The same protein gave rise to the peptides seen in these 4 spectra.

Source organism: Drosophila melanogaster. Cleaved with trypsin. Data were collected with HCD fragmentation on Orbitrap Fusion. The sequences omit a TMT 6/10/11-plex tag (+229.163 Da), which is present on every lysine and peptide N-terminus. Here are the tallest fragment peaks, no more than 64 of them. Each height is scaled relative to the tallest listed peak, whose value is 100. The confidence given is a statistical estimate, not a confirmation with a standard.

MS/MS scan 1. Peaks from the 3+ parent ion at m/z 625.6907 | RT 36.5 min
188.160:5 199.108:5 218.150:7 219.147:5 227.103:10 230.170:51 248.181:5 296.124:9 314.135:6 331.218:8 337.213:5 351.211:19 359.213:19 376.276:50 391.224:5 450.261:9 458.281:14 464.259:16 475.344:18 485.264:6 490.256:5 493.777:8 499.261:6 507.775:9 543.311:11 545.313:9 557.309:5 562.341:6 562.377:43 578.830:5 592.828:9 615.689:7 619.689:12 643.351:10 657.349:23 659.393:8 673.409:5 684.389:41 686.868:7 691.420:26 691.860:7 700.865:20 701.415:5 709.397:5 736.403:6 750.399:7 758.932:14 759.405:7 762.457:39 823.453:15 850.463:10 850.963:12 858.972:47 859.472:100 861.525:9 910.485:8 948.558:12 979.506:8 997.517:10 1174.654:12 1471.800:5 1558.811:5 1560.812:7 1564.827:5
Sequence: EVSRPESVAESVK
Match confidence: 99%
Peaks accounted for:
| m/z | ion |
|---|---|
| 199.108 | internal-PE-CO |
| 227.103 | internal-PE |
| 230.170 | intact tag |
| 296.124 | internal-PES-H2O |
| 314.135 | internal-PES |
| 331.218 | a1 |
| 351.211 | b4^2 |
| 359.213 | b1 |
| 376.276 | y1 |
| 391.224 | b5-NH3^2 |
| 458.281 | b2 |
| 464.259 | b6^2 |
| 475.344 | y2 |
| 499.261 | b7-NH3^2 |
| 507.775 | b7^2 |
| 545.313 | b3 |
| 557.309 | b8^2 |
| 562.377 | y3 |
| 578.830 | y9-H2O^2 |
| 592.828 | b9^2 |
| 619.689 | precursor-H2O^3 |
| 657.349 | b10^2 |
| 673.409 | y4-H2O |
| 684.389 | b4-NH3 |
| 691.420 | y4 |
| 691.860 | b11-H2O^2 |
| 700.865 | b11^2 |
| 701.415 | b4 |
| 709.397 | y11^2 |
| 750.399 | b12^2 |
| 758.932 | y12^2 |
| 762.457 | y5 |
| 861.525 | y6 |
| 910.485 | b6-NH3 |
| 948.558 | y7 |
| 997.517 | b7-NH3 |
| 1174.654 | y9 |

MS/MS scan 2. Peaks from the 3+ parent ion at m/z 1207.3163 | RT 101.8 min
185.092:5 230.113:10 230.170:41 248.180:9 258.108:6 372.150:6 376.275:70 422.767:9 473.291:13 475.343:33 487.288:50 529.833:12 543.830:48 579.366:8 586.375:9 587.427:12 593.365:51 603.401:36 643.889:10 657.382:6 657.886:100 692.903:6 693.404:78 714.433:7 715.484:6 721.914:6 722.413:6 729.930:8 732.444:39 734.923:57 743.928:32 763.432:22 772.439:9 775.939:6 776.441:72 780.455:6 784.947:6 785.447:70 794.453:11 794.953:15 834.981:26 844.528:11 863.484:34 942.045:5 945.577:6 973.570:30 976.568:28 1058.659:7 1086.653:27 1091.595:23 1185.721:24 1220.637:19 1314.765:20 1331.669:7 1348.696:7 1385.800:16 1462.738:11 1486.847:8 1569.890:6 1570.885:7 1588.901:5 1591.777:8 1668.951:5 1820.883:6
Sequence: KQEEIVEATTVITQENQEDLMEQVK
Match confidence: 99%
Peaks accounted for:
| m/z | ion |
|---|---|
| 230.113 | internal-TQ |
| 230.170 | intact tag |
| 258.108 | internal-QE |
| 372.150 | internal-QEN |
| 376.275 | y1 |
| 422.767 | b3^2 |
| 475.343 | y2 |
| 487.288 | b4^2 |
| 543.830 | b5^2 |
| 586.375 | y3-NH3 |
| 587.427 | b1 |
| 593.365 | b6^2 |
| 603.401 | y3 |
| 657.886 | b7^2 |
| 693.404 | b8^2 |
| 714.433 | y4-H2O |
| 715.484 | b2 |
| 732.444 | y4 |
| 734.923 | b9-H2O^2 |
| 743.928 | b9^2 |
| 785.447 | b10-H2O^2 |
| 794.453 | b10^2 |
| 794.953 | b10^2 M+1 |
| 834.981 | b11-H2O^2 |
| 844.528 | b3 |
| 863.484 | y5 |
| 942.045 | b13-H2O^2 |
| 945.577 | a4 |
| 973.570 | b4 |
| 976.568 | y6 |
| 1058.659 | a5 |
| 1086.653 | b5 |
| 1091.595 | y7 |
| 1185.721 | b6 |
| 1220.637 | y8 |
| 1314.765 | b7 |
| 1331.669 | y9-NH3 |
| 1348.696 | y9 |
| 1385.800 | b8 |
| 1462.738 | y10 |
| 1486.847 | b9 |
| 1569.890 | b10-H2O |
| 1570.885 | b10-H2O M+1 |
| 1591.777 | y11 |
| 1668.951 | b11-H2O |
| 1820.883 | y13 |

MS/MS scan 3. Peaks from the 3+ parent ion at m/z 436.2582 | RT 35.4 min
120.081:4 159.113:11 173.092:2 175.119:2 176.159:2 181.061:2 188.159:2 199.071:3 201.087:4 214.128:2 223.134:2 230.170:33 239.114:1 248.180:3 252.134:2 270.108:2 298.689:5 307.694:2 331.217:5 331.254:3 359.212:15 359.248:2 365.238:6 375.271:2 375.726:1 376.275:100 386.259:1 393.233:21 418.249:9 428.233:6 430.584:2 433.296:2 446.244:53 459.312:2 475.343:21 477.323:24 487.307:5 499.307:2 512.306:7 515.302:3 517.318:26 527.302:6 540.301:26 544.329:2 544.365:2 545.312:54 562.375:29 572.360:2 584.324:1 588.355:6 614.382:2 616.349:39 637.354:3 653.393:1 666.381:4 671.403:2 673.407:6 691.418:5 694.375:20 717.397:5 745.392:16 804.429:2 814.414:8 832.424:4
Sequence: ESVAESVK
Match confidence: 99%
Peaks accounted for:
| m/z | ion |
|---|---|
| 173.092 | internal-AE-CO |
| 201.087 | internal-AE |
| 230.170 | intact tag |
| 331.217 | a1 |
| 359.212 | b1 |
| 359.248 | y1-NH3 |
| 376.275 | y1 |
| 418.249 | a2 |
| 428.233 | b2-H2O |
| 430.584 | precursor-NH3^3 |
| 446.244 | b2 |
| 475.343 | y2 |
| 517.318 | a3 |
| 527.302 | b3-H2O |
| 544.365 | y3-H2O |
| 545.312 | b3 |
| 562.375 | y3 |
| 588.355 | a4 |
| 616.349 | b4 |
| 673.407 | y4-H2O |
| 691.418 | y4 |
| 717.397 | a5 |
| 745.392 | b5 |
| 804.429 | a6 |
| 814.414 | b6-H2O |
| 832.424 | b6 |

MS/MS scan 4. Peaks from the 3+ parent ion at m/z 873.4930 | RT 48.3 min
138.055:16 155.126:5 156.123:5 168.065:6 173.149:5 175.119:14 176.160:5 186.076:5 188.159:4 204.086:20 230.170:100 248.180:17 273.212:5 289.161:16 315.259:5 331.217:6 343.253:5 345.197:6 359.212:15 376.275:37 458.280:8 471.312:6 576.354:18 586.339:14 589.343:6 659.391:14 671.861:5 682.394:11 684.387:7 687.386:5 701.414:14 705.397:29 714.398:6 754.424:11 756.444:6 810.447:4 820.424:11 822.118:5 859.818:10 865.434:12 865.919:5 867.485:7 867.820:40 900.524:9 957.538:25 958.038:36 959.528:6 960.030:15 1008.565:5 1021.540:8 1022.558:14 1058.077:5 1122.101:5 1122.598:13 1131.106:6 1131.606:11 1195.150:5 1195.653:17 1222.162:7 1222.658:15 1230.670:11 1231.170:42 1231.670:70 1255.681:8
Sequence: EVSRPASVAESVKDEAEK
Match confidence: 99%
Peaks accounted for:
| m/z | ion |
|---|---|
| 230.170 | intact tag |
| 331.217 | a1 |
| 359.212 | b1 |
| 376.275 | y1 |
| 458.280 | b2 |
| 576.354 | y3 |
| 589.343 | y6^2 |
| 659.391 | internal-SVKD |
| 671.861 | b11^2 |
| 682.394 | y8^2 |
| 684.387 | b4-NH3 |
| 687.386 | y4-H2O |
| 701.414 | b4 |
| 705.397 | y4 |
| 820.424 | y5 |
| 867.485 | precursor-H2O^3 |
| 867.820 | precursor-NH3^3 |
| 957.538 | b14^2 |
| 958.038 | b14^2 M+1 |
| 959.528 | y14^2 |
| 1122.101 | b17^2 |
| 1255.681 | b10 |

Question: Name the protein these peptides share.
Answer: Microtubule-associated protein futsch (futsch, Q9W596).